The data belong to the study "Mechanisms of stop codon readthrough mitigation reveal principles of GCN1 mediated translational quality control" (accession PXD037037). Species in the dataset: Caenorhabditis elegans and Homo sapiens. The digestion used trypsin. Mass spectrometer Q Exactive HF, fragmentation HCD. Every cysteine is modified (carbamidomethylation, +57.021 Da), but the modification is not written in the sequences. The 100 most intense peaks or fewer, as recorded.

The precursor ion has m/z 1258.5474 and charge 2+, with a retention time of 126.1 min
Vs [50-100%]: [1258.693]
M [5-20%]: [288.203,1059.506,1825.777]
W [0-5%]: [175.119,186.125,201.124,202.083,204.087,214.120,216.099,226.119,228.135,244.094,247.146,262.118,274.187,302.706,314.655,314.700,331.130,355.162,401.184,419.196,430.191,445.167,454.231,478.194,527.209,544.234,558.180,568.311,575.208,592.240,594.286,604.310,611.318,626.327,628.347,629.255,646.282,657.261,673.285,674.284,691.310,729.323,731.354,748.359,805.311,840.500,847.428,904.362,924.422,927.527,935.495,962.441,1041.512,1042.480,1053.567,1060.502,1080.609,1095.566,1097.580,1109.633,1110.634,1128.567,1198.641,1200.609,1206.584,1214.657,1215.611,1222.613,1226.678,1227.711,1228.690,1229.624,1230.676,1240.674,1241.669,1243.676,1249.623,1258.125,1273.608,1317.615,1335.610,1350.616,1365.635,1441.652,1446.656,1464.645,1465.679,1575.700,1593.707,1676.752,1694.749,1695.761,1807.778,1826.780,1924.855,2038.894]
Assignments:
y_1: 175.119
y_2: 288.203
y_6: 604.310
y_8: 748.359
y_9: 847.428
y_10: 962.441
y_11: 1059.506
y_12: 1206.584
y_13: 1335.610
y_14: 1464.645
y_15: 1593.707
y_16: 1694.749
y_18: 1924.855
y_19: 2038.894
b_2: 262.118
b_4: 478.194
b_5: 592.240
b_6: 691.310
b_16: 1825.777
y_11-H2O: 1041.512
y_11-NH3: 1042.480
y_13-H2O: 1317.615
y_14-H2O: 1446.656
y_15-H2O: 1575.700
y_16-H2O: 1676.752
b_5-NH3: 575.208
b_6-H2O: 673.285
b_6-NH3: 674.284
b_7-NH3: 805.311
b_16-H2O: 1807.778
internal NV-CO: 186.125
internal NS: 202.083
internal NV: 214.120
internal EN-CO: 216.099
internal EN: 244.094
internal SENV: 430.191
internal NSEN: 445.167
y_11 M+1: 1060.502
y_16 M+1: 1695.761
b_16 M+1: 1826.780
Interpretation: FNSENVMTEEEFPDVGSGGSDLR, probability 99%
Chemical formula: C105H158N28O42S; Intensity explained: 32%; Cleavages seen: 17 of 22; Protein match: NADH-ubiquinone oxidoreductase 75 kDa subunit, mitochondrial (nuo-5, Q9N4Y8); Protein's organism: Caenorhabditis elegans; Precursor neutral mass: 2515.080 Da; Stretches of unproven order: F1-N2, S3-E4, G18-D21